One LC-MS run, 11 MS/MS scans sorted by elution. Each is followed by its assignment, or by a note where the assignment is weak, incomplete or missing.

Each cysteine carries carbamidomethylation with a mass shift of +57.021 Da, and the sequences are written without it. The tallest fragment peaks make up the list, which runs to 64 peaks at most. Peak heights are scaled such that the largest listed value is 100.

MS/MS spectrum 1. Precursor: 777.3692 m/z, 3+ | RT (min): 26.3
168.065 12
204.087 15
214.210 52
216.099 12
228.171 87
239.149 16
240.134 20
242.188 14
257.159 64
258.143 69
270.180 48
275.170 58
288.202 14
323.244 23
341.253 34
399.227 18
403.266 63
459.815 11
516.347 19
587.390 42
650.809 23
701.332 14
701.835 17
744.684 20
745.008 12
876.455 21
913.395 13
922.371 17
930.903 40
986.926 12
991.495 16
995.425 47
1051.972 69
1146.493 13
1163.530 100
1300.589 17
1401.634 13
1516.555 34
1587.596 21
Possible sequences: no peptide assigned

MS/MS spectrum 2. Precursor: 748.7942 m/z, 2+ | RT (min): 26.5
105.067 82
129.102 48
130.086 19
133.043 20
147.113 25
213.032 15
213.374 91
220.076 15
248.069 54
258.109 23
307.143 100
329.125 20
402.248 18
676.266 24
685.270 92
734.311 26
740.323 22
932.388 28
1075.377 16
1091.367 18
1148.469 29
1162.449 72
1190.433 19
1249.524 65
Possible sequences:
#1 SCTSETGCVSVCK with a sodium ion in place of a proton (+21.982 Da); the site is not settled (0.40)
Fragment ions: y1-H2O = 129.10, y1-NH3 = 130.09, immonium C(cam) = 133.04, y1 = 147.11, a2 = 220.08, b2 = 248.07, y2 = 307.14, b10 = 1091.37, y10 = 1148.47, a11 = 1162.45, b11 = 1190.43, y11 = 1249.52

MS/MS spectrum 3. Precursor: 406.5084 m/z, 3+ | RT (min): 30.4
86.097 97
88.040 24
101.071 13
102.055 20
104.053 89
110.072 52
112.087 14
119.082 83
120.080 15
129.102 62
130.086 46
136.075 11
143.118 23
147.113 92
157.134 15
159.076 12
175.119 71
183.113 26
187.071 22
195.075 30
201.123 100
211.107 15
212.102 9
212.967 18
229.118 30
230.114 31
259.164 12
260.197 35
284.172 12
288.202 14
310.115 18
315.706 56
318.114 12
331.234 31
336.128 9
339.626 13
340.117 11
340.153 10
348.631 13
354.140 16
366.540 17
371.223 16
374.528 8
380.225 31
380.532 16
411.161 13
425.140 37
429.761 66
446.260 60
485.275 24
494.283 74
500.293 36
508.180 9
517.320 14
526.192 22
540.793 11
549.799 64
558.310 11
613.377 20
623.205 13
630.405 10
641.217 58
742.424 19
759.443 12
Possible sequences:
#1 DTHGDDMDALK (0.99)
Modified residues: none
Calculated mass: 1216.5030 Da
Cleavages seen: 8 of 10
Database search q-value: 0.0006
Protein: Superoxide dismutase copper/zinc binding domain-containing protein (DPMN_117744, A0A9D4JL19)
Cleavage: one end was not made by the enzyme
Fragment ions: immonium L/I = 86.10, a1 = 88.04, immonium M = 104.05, immonium H = 110.07, y1-H2O = 129.10, y1-NH3 = 130.09, y1 = 147.11, y2 = 260.20, int. HGD = 310.12, int. MDA = 318.11, y3 = 331.23, b3-H2O = 336.13, b3 = 354.14, b4 = 411.16, int. HGDD = 425.14, y4 = 446.26, b5-H2O = 508.18, b5 = 526.19, b6-H2O = 623.21, b6 = 641.22

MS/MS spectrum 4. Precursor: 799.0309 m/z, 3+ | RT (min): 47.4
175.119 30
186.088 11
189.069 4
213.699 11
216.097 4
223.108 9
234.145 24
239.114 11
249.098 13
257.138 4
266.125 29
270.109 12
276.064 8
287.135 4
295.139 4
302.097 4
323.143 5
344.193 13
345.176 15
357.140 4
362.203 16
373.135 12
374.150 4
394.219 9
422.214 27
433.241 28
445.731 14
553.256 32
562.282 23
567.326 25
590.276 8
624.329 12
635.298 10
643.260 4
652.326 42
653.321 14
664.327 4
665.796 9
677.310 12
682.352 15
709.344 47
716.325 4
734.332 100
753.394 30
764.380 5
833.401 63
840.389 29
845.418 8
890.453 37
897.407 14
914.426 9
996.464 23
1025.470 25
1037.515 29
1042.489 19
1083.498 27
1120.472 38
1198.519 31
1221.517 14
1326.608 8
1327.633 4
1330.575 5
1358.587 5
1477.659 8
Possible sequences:
#1 CDAEYRPLDTHFHADTYKR (0.99)
Modified residues: only the fixed ones
Calculated mass: 2394.0811 Da
Cleavages seen: 9 of 18
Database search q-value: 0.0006
Protein: Reelin (DPMN_004902, A0A9D4RW06)
Cleavage: one end was not made by the enzyme
Fragment ions: y1 = 175.12, b2 = 276.06, y7(2+) = 445.73, y4 = 567.33, y5 = 682.35, y6 = 753.39, y7 = 890.45, y8 = 1037.52, b9 = 1120.47, b10 = 1221.52, b11 = 1358.59

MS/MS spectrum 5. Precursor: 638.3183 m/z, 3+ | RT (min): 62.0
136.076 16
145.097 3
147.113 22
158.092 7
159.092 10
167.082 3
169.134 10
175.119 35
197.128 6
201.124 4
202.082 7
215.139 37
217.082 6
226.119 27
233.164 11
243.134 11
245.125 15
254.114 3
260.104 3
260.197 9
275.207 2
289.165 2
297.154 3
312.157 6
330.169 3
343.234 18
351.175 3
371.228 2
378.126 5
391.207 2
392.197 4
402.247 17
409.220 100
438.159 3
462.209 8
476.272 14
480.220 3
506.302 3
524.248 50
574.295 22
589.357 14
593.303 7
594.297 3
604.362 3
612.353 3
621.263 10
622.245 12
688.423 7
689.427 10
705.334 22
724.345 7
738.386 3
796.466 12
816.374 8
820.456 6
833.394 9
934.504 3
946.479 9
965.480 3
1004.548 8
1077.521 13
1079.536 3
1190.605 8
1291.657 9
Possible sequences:
#1 LEPGSHTIMLQMGDLNR at M+1 (0.99)
Modified residues: none
Calculated mass: 1910.9343 Da
Cleavages seen: 11 of 16
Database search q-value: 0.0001
Protein: Thrombospondin (DPMN_108994, A0A9D4QLI8)
Fragment ions: y1-NH3 = 158.09, y1 = 175.12, a2 = 215.14, b2 = 243.13, int. QM = 260.10, y2 = 289.17, y3 = 402.25, int. PGSHT = 480.22, y5 = 574.30, int. PGSHTI = 593.30, y6 = 705.33, y7-NH3 = 816.37, y7 = 833.39, y8 = 946.48, y9 = 1077.52, y10 = 1190.61, y11 = 1291.66

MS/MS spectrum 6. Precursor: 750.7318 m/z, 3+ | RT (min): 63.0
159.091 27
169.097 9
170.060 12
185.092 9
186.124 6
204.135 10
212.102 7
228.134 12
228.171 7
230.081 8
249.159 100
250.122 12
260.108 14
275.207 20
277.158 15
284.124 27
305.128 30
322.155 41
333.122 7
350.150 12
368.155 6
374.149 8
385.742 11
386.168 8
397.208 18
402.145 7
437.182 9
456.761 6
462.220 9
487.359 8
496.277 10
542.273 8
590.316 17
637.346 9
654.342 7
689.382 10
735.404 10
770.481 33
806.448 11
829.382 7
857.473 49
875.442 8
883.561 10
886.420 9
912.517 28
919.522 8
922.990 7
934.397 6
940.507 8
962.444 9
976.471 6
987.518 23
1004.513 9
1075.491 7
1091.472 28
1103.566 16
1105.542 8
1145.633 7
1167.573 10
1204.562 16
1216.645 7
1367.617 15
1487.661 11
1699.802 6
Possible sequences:
#1 AALN[Deamidated]VMKEDKTELATAMTAIK (0.35)
#2 AALNVMKEDKTELATAMTAIK at M+1 (0.25)
The extra dalton could be deamidation or an isotope peak.
Fragment ions under the best match: a3 = 228.17, b10-H2O(2+) = 542.27, y7 = 735.40, y8 = 806.45, y9 = 919.52, y17(2+) = 940.51

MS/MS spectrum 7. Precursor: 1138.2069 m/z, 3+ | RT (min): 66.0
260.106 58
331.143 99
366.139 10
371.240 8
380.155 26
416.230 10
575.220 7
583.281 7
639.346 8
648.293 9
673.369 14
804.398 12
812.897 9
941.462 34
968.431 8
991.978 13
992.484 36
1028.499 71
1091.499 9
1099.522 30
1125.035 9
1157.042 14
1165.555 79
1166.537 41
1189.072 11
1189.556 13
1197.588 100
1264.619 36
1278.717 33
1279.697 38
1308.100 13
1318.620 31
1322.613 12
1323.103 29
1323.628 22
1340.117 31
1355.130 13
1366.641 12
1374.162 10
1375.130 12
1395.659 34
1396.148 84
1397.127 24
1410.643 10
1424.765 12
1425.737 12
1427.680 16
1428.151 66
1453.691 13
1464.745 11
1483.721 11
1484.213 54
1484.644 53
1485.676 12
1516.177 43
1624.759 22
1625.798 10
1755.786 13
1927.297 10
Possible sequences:
#1 MQALGM[Oxidation]QGGQPVSQNLMCSIVHSHMSQSPVR at M+1 (0.98)
Modified residues: oxidation on M6
Calculated mass: 3410.5774 Da
Cleavages seen: 17 of 30
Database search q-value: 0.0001
Protein: Reelin (DPMN_004902, A0A9D4RW06)
Fragment ions: b2 = 260.11, b3 = 331.14, y3 = 371.24, y10(2+) = 583.28, int. PVSQNL = 639.35, b6 = 648.29, y6 = 673.37, y7 = 804.40, y14(2+) = 812.90, y8 = 941.46, y17(2+) = 991.98, y17(2+) 13C = 992.48, y9 = 1028.50, y19(2+) = 1099.52, y10 = 1165.56, y21-NH3(2+) = 1189.07, y21(2+) = 1197.59, y11 = 1264.62, y24(2+) = 1318.62, y25-NH3(2+) = 1374.16, y13 = 1464.75, y14 = 1624.76, y15 = 1755.79

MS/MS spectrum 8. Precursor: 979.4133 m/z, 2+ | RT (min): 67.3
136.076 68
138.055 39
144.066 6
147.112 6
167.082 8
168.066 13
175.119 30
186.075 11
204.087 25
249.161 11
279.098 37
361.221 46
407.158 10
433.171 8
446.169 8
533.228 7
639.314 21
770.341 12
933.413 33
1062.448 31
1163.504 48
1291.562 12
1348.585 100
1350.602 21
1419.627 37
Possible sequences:
#1 GAYDMAGQTEYMYDSVR at M+1 (0.99)
Modified residues: none
Calculated mass: 1955.8030 Da
Cleavages seen: 11 of 16
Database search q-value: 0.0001
Protein: Endoglucanase (DPMN_065642, A0A9D3YWV0)
Fragment ions: immonium Y = 136.08, y1 = 175.12, int. YD = 279.10, y3 = 361.22, b4 = 407.16, y5 = 639.31, y6 = 770.34, y7 = 933.41, y8 = 1062.45, y9 = 1163.50, y10 = 1291.56, y11 = 1348.59, y12 = 1419.63

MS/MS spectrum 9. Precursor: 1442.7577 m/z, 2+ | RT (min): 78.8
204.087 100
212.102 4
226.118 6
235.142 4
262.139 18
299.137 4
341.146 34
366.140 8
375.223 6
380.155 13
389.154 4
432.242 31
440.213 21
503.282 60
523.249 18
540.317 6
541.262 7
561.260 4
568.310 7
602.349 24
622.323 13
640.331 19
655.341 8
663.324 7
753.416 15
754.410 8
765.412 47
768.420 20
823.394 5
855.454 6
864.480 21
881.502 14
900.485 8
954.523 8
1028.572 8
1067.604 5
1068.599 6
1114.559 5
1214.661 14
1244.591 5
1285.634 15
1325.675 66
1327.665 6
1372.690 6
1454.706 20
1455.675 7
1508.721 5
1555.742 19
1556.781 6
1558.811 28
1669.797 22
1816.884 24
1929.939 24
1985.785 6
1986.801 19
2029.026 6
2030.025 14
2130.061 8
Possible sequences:
#1 SVKPGADVTVLFNTEPNSYVYVAGLDK at M+1 (0.90)
Modified residues: none
Calculated mass: 2882.4702 Da
Cleavages seen: 18 of 26
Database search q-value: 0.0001
Protein: Alpha-2-macroglobulin bait region domain-containing protein (DPMN_178341, A0A9D4EAQ3)
Fragment ions: int. PN = 212.10, int. PGA = 226.12, y2 = 262.14, int. PNS = 299.14, int. EPN = 341.15, y3 = 375.22, y4 = 432.24, int. PGADV = 440.21, y5 = 503.28, b6 = 540.32, int. PGADVT = 541.26, y6 = 602.35, b7 = 655.34, b8 = 754.41, y7 = 765.41, b9 = 855.45, y8 = 864.48, b10 = 954.52, b11 = 1067.60, b11 13C = 1068.60, y10 = 1114.56, b12 = 1214.66, y12 = 1325.68, y13 = 1454.71, y14 = 1555.74, b15 = 1558.81, y15 = 1669.80, y16 = 1816.88, y17 = 1929.94, y18 = 2029.03, y18 13C = 2030.03, y19 = 2130.06

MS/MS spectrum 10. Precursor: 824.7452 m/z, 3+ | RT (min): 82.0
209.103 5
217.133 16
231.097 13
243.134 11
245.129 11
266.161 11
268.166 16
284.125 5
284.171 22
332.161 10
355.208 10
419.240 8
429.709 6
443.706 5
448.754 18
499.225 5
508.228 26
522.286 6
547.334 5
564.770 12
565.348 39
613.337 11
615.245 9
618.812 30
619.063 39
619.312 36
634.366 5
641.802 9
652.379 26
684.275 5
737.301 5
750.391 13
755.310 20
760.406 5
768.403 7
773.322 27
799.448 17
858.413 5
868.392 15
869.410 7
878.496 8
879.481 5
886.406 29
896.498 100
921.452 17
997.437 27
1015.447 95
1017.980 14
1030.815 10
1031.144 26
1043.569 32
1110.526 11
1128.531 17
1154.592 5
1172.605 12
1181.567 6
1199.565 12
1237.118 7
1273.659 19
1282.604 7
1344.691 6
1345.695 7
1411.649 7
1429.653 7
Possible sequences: not identified

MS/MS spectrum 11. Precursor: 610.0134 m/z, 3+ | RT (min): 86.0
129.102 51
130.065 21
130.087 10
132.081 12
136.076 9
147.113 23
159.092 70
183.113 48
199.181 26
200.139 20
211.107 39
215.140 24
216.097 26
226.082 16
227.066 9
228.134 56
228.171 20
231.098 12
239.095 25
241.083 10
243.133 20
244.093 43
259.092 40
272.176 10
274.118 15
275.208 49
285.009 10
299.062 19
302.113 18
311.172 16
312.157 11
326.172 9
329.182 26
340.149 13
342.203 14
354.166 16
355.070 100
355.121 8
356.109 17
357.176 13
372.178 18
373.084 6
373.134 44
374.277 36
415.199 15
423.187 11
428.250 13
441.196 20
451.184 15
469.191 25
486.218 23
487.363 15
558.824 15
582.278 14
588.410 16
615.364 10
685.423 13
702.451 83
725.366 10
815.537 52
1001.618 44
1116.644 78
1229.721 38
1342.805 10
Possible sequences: unknown

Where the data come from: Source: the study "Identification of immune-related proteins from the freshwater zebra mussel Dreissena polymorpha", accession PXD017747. Sample source (organism): Dreissena polymorpha. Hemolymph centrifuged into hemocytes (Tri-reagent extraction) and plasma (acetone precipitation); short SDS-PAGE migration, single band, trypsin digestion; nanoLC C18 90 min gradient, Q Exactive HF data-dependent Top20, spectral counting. Digestion protease: trypsin. The instrument was Q Exactive HF.